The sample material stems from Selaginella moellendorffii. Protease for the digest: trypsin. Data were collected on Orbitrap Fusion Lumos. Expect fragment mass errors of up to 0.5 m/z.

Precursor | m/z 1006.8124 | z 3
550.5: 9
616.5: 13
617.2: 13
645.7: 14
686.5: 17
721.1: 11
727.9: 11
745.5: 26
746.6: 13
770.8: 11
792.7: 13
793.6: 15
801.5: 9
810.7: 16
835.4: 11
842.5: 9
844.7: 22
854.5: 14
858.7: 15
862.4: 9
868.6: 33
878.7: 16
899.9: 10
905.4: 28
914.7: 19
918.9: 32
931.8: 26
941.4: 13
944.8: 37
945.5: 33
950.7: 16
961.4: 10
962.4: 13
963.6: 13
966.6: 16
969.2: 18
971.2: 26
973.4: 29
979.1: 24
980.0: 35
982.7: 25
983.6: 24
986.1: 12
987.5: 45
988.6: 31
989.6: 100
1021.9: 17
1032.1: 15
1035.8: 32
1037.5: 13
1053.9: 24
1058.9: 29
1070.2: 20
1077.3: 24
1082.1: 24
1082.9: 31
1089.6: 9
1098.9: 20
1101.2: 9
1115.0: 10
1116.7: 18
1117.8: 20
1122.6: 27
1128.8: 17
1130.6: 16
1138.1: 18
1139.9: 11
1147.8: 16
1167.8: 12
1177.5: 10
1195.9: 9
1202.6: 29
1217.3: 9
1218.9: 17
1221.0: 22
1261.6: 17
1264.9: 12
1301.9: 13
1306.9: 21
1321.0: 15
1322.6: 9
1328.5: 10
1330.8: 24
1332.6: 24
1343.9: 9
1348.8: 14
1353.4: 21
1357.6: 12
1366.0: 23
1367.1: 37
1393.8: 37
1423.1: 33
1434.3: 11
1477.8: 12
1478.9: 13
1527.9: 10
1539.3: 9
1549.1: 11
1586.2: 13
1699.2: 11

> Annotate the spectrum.
616.5: y5 | 745.5: y6 | 746.6: y6 isotope | 793.6: b16++ | 810.7: y14++ | 878.7: b18++ | 918.9: y16++ | 987.5: y8 | 988.6: y8 isotope | 1053.9: y19++ | 1082.9: y20++ | 1116.7: y9 | 1330.8: b25++ | 1366.0: b26++ | 1423.1: b27++

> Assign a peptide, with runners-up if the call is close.
- YASFDSALGASIESGELGFEELEQEALR (0.99)

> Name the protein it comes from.
Xylose isomerase (SELMODRAFT_161472, D8T6H4), residues 429 to 456.

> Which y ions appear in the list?
y5, y6, y8, y9, y14, y16, y19 and y20.

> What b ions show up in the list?
b16, b18, b25, b26 and b27.